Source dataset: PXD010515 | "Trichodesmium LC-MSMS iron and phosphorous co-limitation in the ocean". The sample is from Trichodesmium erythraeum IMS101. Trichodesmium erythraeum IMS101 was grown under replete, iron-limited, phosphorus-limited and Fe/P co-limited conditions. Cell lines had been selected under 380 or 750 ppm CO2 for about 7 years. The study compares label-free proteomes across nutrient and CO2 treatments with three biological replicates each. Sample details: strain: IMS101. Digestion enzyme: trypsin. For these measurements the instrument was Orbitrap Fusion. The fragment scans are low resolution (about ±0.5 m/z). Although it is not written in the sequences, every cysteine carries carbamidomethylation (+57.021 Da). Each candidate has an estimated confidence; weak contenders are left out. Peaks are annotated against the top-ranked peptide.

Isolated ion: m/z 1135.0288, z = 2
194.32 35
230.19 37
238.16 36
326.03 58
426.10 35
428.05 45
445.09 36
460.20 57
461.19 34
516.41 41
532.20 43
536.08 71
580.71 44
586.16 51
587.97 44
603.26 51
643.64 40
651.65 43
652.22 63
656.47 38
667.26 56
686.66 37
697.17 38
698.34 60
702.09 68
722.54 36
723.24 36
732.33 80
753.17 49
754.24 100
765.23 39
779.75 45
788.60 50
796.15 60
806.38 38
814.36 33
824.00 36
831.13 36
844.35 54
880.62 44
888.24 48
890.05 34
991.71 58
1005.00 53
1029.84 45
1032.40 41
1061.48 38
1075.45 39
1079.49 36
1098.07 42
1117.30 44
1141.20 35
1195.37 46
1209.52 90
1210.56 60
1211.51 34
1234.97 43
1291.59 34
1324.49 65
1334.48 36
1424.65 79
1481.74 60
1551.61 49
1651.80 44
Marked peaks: 460.20 -> y4, 732.33 -> y8, 1209.52 -> y12, 1324.49 -> y13, 1551.61 -> y15, 326.03 -> b3-17, 1210.56 -> y12 isotope
Candidate: NNNFEVQVDYQSVGSGAGVER
Confidence: 0.90
Other contenders: none close
Elemental formula: C95H145N29O36; Theoretical neutral mass: 2268.0407 Da; Precursor mass error: +1.0 ppm; Cleavages seen: 5 of 20; Protein match: Phosphate-binding protein (Tery_3534, Q10YQ2); Location: 65-85; Organism: Trichodesmium erythraeum